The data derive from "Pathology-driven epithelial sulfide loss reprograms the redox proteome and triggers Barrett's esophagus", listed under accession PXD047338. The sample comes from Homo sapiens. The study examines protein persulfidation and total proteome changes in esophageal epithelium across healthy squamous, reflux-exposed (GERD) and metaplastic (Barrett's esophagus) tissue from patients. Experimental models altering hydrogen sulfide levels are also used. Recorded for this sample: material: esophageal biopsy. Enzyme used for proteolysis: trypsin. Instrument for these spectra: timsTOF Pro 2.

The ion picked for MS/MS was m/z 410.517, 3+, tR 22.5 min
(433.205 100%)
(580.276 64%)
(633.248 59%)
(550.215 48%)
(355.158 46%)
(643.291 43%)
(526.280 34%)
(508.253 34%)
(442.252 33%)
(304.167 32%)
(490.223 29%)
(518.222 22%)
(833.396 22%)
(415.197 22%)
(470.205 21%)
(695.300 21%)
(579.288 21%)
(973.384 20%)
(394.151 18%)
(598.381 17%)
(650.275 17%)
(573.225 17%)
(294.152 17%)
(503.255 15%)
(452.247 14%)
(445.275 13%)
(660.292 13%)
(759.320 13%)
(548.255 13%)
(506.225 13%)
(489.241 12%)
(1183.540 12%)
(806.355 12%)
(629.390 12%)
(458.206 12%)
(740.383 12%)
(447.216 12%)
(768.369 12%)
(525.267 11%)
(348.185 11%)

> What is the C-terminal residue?
Arginine, symbol R.

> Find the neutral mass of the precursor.
M = (m/z − 1.00728) × 3 = 1228.529 Da.

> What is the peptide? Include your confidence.
QKDYDFEER
Estimated probability: 0.99

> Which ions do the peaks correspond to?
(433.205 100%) y3
(580.276 64%) y4
(633.248 59%) b5-NH3
(550.215 48%) unknown
(355.158 46%) b3-NH3
(643.291 43%) unknown
(526.280 34%) unknown
(508.253 34%) unknown
(442.252 33%) unknown
(304.167 32%) y2
(490.223 29%) unknown
(518.222 22%) b4-NH3
(833.396 22%) unknown
(415.197 22%) y3-H2O
(470.205 21%) unknown
(695.300 21%) y5
(579.288 21%) unknown
(973.384 20%) y7
(394.151 18%) unknown
(598.381 17%) unknown
(650.275 17%) b5
(573.225 17%) unknown
(294.152 17%) unknown
(503.255 15%) unknown
(452.247 14%) unknown
(445.275 13%) unknown
(660.292 13%) unknown
(759.320 13%) unknown
(548.255 13%) unknown
(506.225 13%) unknown
(489.241 12%) unknown
(1183.540 12%) unknown
(806.355 12%) unknown
(629.390 12%) unknown
(458.206 12%) unknown
(740.383 12%) unknown
(447.216 12%) unknown
(768.369 12%) unknown
(525.267 11%) unknown
(348.185 11%) unknown

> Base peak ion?
m/z: 433.205 | Ion: y3 | Description: the last 3 residues (EER), charge 1+

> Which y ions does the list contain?
y2, y3, y4, y5 and y7.

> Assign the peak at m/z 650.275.
m/z 650.275 is due to b5, that is, the first 5 residues (QKDYD), charge 1+.